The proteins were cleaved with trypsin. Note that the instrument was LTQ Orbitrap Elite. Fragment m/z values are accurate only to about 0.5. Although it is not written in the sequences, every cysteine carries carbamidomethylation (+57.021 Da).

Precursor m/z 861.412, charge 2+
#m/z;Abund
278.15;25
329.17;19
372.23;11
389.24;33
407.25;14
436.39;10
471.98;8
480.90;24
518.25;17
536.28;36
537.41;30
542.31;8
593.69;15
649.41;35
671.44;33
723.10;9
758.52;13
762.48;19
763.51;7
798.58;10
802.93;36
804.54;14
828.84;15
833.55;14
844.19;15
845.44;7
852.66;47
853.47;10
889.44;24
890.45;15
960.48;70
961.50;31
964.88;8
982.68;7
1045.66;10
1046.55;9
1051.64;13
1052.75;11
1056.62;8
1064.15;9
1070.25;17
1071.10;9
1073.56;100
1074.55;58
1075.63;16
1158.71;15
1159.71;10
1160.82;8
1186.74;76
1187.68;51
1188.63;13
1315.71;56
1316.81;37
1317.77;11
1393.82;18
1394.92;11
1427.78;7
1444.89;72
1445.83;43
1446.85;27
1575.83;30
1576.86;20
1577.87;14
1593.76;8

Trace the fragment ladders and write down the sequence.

The neutral mass is 1720.809 Da for the 2+ precursor at m/z 861.412.

y series, reading in from the C-terminus, initial value water plus a proton (19.018):
y2 278.15: +259.13 = a gap consistent with C(+57.02) + V, or K/Q + M
y3 407.25: +129.10 = E
y4 536.28: +129.03 = E
y5 649.41: +113.13 = L/I
y6 762.48: +113.07 = L/I
y7 833.55: +71.07 = A
y9 1051.64: +218.09 = a gap consistent with A + F, or A + M(+15.99), or M + S
y? 1393.82: +342.18 = a gap consistent with R + W
Difference between MH+ and the last y ion: 328.00 = a gap (residues unknown)

The b-ion series, read from the N-terminus, with a start of 1.007 (one proton):
b? 329.17: +328.16 = a gap (residues unknown)
b? 542.31: +213.14 = a gap consistent with G + R, or N + V
b? 671.44: +129.13 = E
b? 758.52: +87.08 = S
b? 889.44: +130.92 = M
b? 960.48: +71.04 = A
b? 1073.56: +113.08 = L/I
b? 1186.74: +113.18 = L/I
b? 1315.71: +128.97 = E
b? 1444.89: +129.18 = E
b? 1575.83: +130.94 = M
Going from the last b ion to the whole peptide (MH+ minus water): 127.98 = K/Q

Result: [gap 328.16][gap 213.14]ESMALLEEM(K/Q), incomplete where a mass is shown. Mass does not tell L from I, so L stands for either.

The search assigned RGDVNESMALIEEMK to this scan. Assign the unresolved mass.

RGD accounts for the 328.16 gap (calc. 328.150).
VN accounts for the 213.14 gap (calc. 213.111).
Whole peptide: calculated 1720.812 Da, measured 1720.809.

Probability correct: 99%
Identified fragments:
  278.15 y2
  329.17 b3
  389.24 y3-H2O
  407.25 y3
  471.98 b9-H2O(2+)
  480.90 b9(2+)
  518.25 y4-H2O
  536.28 y4
  542.31 b5
  649.41 y5
  671.44 b6
  723.10 b13(2+)
  758.52 b7
  762.48 y6
  763.51 y6 13C
  833.55 y7
  852.66 precursor-H2O(2+)
  889.44 b8
  890.45 b8 13C
  960.48 b9
  961.50 b9 13C
  1051.64 y9
  1056.62 b10-NH3
  1073.56 b10
  1074.55 b10 13C
  1158.71 a11
  1186.74 b11
  1187.68 b11 13C
  1315.71 b12
  1316.81 b12 13C
  1393.82 y12
  1394.92 y12 13C
  1427.78 b13-NH3
  1444.89 b13
  1445.83 b13 13C
  1575.83 b14
  1576.86 b14 13C